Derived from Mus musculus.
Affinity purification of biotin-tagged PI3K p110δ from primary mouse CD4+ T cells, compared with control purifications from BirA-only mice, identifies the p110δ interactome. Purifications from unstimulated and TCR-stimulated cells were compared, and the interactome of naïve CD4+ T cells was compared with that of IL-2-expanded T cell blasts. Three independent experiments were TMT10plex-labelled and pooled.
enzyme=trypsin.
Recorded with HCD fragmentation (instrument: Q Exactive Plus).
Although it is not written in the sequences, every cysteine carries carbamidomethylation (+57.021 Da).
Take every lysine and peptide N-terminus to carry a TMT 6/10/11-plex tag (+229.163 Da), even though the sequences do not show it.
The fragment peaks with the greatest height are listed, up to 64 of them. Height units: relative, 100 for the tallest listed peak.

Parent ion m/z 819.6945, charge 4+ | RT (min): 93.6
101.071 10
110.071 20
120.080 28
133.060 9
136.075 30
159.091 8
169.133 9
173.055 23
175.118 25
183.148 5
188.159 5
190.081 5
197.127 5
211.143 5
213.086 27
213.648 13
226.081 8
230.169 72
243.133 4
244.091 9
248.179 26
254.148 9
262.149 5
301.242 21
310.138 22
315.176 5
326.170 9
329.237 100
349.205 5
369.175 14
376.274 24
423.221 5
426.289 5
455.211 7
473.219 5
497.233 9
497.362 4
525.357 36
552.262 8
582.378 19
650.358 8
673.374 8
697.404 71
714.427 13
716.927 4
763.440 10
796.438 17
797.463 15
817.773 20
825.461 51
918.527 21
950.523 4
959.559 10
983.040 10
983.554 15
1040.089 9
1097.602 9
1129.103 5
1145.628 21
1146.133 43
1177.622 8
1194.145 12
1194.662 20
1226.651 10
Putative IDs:
#1 VPVGDQPPDIEYQIKDM[+15.9949]ILQFISR (99%)
Mods: oxidation on M17
Chemical formula: C143[13C]8H241N33[15N]2O43S
Matched intensity: 76%
Source protein: Dynamin-2 (Dnm2, P39054)
Position in protein: 143-166
Protein's organism: Mus musculus
Measured neutral mass: 3274.749 Da
Order not shown by the fragments: D9-E11, Y12-I18, Q20-I22
Fragment ions:
immonium Q: 101.07
immonium F: 120.08
immonium Y: 136.08
PV-CO internal: 169.13
GD internal: 173.06
y1: 175.12
PV internal: 197.13
PD internal: 213.09
cleaved tag: 230.17
IE internal: 243.13
DQ internal: 244.09
PVG internal: 254.15
y2: 262.15
a1: 301.24
PPD internal: 310.14
PDI internal: 326.17
b1: 329.24
PVGD internal: 369.18
PPDI internal: 423.22
b2: 426.29
PDIE internal: 455.21
PVGDQ internal: 497.23
a3: 497.36
b3: 525.36
PPDIE internal: 552.26
b4: 582.38
y5: 650.36
b5: 697.40
QIKD internal: 714.43
y6: 763.44
a6: 797.46
y18³⁺: 817.77
b6: 825.46
y13-CH4SO²⁺: 918.53
y13²⁺: 950.52
y8-CH4SO: 959.56
y16²⁺: 1129.10
y17-CH4SO²⁺: 1145.63
y17-CH4SO²⁺ isotope: 1146.13
y17²⁺: 1177.62